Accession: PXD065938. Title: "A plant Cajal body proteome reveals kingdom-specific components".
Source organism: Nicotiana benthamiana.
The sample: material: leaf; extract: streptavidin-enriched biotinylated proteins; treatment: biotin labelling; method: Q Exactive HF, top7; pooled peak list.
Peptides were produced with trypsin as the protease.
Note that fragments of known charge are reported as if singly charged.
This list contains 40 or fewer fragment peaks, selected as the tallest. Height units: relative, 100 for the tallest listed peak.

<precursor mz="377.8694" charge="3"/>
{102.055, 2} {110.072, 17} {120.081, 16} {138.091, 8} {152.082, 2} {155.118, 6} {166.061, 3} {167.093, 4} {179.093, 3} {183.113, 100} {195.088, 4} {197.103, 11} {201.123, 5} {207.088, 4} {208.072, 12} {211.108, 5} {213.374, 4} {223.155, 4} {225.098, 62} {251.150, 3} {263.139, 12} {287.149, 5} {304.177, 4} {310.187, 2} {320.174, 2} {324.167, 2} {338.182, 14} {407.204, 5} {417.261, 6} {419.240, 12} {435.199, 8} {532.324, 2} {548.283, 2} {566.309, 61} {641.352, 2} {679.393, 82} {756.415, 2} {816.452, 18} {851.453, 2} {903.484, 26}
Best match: EVSHIFRPF (0.99)
Mods: none | Elemental formula: C54H78N14O13 | Monoisotopic mass: 1130.5873 Da | Precursor mass error: -0.8 ppm | Share of listed intensity explained: 70% | Backbone bonds with an ion: 6 of 8 | Precursor neutral mass: 1130.586 Da | Residues the ladder does not order: E1-V2, P8-F9
Annotated peaks:
- a_1, 102.055
- H immonium, 110.072
- F immonium, 120.081
- internal SH-CO, 197.103
- a_2, 201.123
- internal SH-H2O, 207.088
- b_2-H2O, 211.108
- internal HI-CO, 223.155
- internal SH, 225.098
- internal HI, 251.150
- y_2, 263.139
- internal FR, 304.177
- internal SHI-H2O, 320.174
- internal VSH, 324.167
- internal SHI, 338.182
- internal IFR, 417.261
- y_3, 419.240
- b_4-H2O, 435.199
- b_5-H2O, 548.283
- y_4, 566.309
- y_5, 679.393
- y_6, 816.452
- b_7-H2O, 851.453
- y_7, 903.484